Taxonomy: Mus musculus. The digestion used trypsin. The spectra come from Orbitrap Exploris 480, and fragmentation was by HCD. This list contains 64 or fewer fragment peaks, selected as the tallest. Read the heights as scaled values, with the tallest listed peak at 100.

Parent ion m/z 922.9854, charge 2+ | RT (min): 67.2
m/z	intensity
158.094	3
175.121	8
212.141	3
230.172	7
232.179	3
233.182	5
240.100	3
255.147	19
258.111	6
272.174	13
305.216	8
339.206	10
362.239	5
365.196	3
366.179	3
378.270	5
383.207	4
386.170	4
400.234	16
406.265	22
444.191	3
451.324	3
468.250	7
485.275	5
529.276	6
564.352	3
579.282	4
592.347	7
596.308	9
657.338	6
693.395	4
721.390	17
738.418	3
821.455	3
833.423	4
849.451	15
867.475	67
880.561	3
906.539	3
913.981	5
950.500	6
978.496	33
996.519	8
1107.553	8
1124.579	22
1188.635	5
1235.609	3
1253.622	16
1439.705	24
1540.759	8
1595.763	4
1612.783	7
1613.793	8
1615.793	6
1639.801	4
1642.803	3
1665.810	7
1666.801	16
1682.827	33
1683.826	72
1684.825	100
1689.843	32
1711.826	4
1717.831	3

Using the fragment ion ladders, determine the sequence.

At charge 2+, a precursor m/z of 922.9854 gives a neutral mass of 1843.956 Da.

y fragments, read from the C-terminus, starting with one water and one proton (19.018):
y1 175.121: +156.103 = R
y2 272.174: +97.053 = P
y3 400.234: +128.060 = Q
y4 529.276: +129.042 = E
y5 657.338: +128.062 = Q
y7 867.475: +210.137 = tentatively L/I + P, order unknown
y8 996.519: +129.044 = E
y9 1124.579: +128.060 = Q
y10 1253.622: +129.043 = E
y11 1439.705: +186.083 = W
Final y -> MH+: 405.26 = T with the terminal +304.21

Series: b; read from: N-terminus; start: a proton (1.007):
b1 406.265: +405.258 = T with the terminal +304.21
b2 592.347: +186.082 = W
b3 721.390: +129.043 = E
b4 849.451: +128.061 = Q
b5 978.496: +129.045 = E
b7 1188.635: +210.139 = tentatively L/I + P, order unknown

These steps get as far as [TMTpro]-TWEQE(210.139 Da)QEQPR, leaving the gaps open.

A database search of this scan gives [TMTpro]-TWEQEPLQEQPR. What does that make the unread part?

The gap of 210.139 is PL, calculated 210.137.
Whole peptide: calculated 1843.939 Da, measured 1843.956.

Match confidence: 99%
Ions assigned:
158.094 y1-17
175.121 y1
240.100 int(EQ-18)
255.147 y2-17
258.111 int(EQ)
272.174 y2
305.216 tag ion
339.206 int(PLQ)
378.270 a1
383.207 y3-17
386.170 int(QEQ)
400.234 y3
406.265 b1
444.191 int(WEQ)
468.250 int(QEPL)
529.276 y4
564.352 a2
592.347 b2
596.308 int(PLQEQ)
657.338 y5
693.395 a3
721.390 b3
821.455 a4
849.451 b4
867.475 y7
913.981 precursor-18^2+
950.500 a5
978.496 b5
996.519 y8
1107.553 y9-17
1124.579 y9
1188.635 b7
1235.609 y10-18
1253.622 y10
1439.705 y11